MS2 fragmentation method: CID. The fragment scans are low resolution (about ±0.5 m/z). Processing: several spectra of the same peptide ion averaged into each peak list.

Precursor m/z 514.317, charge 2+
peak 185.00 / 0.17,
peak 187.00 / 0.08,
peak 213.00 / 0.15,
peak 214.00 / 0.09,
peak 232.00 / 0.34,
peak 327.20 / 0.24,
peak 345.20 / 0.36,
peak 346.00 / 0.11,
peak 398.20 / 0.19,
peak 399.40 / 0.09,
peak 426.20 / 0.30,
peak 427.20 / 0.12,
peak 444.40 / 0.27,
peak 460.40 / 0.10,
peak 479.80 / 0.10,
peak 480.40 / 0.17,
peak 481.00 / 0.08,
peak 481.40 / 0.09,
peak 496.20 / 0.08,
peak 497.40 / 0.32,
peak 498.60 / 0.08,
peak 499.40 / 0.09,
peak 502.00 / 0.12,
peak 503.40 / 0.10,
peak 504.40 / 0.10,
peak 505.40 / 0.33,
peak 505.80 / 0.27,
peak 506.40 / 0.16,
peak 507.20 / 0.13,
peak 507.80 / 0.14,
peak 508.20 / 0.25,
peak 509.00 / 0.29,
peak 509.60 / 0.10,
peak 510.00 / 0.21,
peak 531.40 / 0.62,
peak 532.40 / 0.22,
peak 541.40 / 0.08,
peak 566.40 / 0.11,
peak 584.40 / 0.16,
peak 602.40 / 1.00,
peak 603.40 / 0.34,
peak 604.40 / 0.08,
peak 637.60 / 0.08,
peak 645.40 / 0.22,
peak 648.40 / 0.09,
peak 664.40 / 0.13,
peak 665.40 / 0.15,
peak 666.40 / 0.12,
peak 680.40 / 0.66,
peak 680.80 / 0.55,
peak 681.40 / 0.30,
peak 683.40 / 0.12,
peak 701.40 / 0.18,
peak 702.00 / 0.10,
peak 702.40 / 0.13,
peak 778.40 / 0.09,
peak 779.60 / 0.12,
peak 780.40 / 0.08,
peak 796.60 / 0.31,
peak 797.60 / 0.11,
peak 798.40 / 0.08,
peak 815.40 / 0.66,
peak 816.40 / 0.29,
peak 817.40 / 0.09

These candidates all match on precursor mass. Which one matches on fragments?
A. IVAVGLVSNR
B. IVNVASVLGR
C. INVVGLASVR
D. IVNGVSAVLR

Option B.

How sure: 0.99
Interpreted peaks: 213.00 [b2]; 232.00 [y2]; 327.20 [b3]; 345.20 [y3]; 398.20 [a4]; 426.20 [b4]; 427.20 [b4 13C]; 444.40 [y4]; 497.40 [b5]; 505.40 [prec-H2O++]; 531.40 [y5]; 532.40 [y5 13C]; 566.40 [b6-H2O]; 584.40 [b6]; 602.40 [y6]; 603.40 [y6 13C]; 665.40 [b7-H2O]; 683.40 [b7]; 701.40 [y7]; 778.40 [b8-H2O]; 796.60 [b8]; 797.60 [b8 13C]; 815.40 [y8]; 816.40 [y8 13C]